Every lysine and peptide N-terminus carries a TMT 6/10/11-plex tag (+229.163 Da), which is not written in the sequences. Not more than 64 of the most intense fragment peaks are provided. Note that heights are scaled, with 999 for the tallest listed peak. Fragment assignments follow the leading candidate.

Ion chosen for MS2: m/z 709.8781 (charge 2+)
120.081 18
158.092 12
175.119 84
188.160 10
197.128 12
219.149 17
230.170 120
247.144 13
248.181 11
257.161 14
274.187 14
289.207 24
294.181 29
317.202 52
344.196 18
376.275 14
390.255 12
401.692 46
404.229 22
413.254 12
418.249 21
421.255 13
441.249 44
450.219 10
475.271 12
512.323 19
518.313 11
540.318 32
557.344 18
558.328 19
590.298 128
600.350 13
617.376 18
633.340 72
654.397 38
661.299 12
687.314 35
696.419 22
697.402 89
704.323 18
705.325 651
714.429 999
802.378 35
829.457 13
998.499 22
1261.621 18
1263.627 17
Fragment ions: 175.12 (y1+); 274.19 (y2+); 421.26 (y3+); 617.38 (y5+); 714.43 (y6+); 829.46 (y7+); 317.20 (b1+); 418.25 (b2+); 475.27 (b3+); 590.30 (b4+); 705.33 (b5+); 802.38 (b6+); 998.50 (b8+); 158.09 (y1-NH3+); 257.16 (y2-NH3+); 404.23 (y3-NH3+); 600.35 (y5-NH3+); 697.40 (y6-NH3+); 687.31 (b5-H2O+); 289.21 (a1+); 390.26 (a2+); 197.13 (PV internal); 219.15 (VF-CO internal); 247.14 (VF internal); 294.18 (PPV internal); 344.20 (PVF internal); 441.25 (PPVF internal); 540.32 (PPVFV internal); 120.08 (immonium F); 230.17 (cleaved tag)
Matches:
1. STGDDPPVFVR, secure
Modified residues: only the fixed ones | Calculated mass: 1417.7404 Da | Error: +0.9 ppm | Bonds covered: 9 of 10 | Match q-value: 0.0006 | Protein's organism: Drosophila melanogaster | Precursor neutral mass: 1417.742 Da | Order taken from the database: P7-V8

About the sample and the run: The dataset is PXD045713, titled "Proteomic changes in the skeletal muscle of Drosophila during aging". The sample derives from Drosophila melanogaster. Conditions of this sample: run type: fraction series; strain: w1118; material: thorax (skeletal muscle), male; mixed conditions: age 1 week and 8 weeks; fraction: 7. The digest was prepared with trypsin. The fragmentation method was HCD, and the measurements were made on Orbitrap Fusion.